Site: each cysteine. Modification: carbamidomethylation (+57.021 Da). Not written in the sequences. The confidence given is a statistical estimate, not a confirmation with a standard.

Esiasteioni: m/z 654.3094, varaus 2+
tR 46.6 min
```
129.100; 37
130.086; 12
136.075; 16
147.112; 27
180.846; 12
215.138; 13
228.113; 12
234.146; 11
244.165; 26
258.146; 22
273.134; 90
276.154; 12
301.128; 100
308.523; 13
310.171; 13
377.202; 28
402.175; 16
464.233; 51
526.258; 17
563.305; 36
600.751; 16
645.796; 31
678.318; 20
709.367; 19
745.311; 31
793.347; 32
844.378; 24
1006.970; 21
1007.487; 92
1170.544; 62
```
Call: HYTIDDVSTEK
Certainty: 99%
Close rivals: none
Mods: none; Theoretical neutral mass: 1306.6041 Da; Precursor mass error: +0.1 ppm; Intensity explained: 80%; Protein: Proteasome subunit alpha type (g.10884, A0A1B6FYM9); Location: 178-188
Peaks accounted for: y1-H2O at 129.10, y1-NH3 at 130.09, Y immonium at 136.08, y1 at 147.11, int. TI at 215.14, y2-H2O at 258.15, a2 at 273.13, y2 at 276.15, b2 at 301.13, y3 at 377.20, b3 at 402.18, y4 at 464.23, y5 at 563.31, p-NH3 2+ at 645.80, b6 at 745.31, y7 at 793.35, b7 at 844.38, y9 at 1007.49, y10 at 1170.54

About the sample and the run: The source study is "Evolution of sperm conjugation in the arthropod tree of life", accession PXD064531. Experimental condition: organism: Cuerna striata; material: spermatostyles (pooled from several males); extract: SDS-PAGE gel slice, in-gel tryptic digest; fraction: gel slice 3. Digestion protease: trypsin. MS/MS acquired on Orbitrap Fusion Lumos.